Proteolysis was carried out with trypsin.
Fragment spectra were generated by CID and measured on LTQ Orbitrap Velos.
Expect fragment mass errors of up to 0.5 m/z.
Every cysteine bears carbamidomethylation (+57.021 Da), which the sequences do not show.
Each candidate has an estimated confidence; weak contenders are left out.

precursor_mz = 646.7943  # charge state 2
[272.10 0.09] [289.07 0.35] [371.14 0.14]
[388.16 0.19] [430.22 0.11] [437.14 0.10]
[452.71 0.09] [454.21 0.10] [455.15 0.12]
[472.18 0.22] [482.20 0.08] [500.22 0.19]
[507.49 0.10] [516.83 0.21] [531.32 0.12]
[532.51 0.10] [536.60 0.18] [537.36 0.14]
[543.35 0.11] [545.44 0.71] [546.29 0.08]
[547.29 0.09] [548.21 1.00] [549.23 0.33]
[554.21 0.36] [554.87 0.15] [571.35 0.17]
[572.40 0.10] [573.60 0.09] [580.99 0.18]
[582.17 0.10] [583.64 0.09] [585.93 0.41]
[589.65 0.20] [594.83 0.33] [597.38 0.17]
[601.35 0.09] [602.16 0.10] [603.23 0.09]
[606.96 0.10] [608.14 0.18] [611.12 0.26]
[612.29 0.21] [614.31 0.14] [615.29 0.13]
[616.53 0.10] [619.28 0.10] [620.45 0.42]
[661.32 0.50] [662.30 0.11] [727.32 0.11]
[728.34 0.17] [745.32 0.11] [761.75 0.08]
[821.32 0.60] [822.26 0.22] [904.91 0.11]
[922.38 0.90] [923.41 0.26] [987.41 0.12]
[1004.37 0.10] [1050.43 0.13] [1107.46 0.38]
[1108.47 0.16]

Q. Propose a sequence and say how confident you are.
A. {"NAGQTCICVNR": 0.99}

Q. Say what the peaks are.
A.
548.21,y(4)
922.38,y(7)
821.32,y(6)
661.32,y(5)
1107.46,y(9)
554.21,y(9) 2+
289.07,y(2)
549.23,y(4) M+1
923.41,y(7) M+1
472.18,b(5)
822.26,y(6) M+1
388.16,y(3)
1108.47,y(9) M+1
371.14,b(4)
1050.43,y(8)
455.15,b(5)-NH3
987.41,b(9)-NH3
727.32,b(7)-H2O
662.30,y(5) M+1
745.32,b(7)
454.21,b(5)-H2O
1004.37,b(9)
272.10,y(2)-NH3

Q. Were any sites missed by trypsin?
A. Count: 0.

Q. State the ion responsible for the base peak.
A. Assignment for m/z 548.21: y(4), i.e. the last 4 residues (CVNR), charge 1+.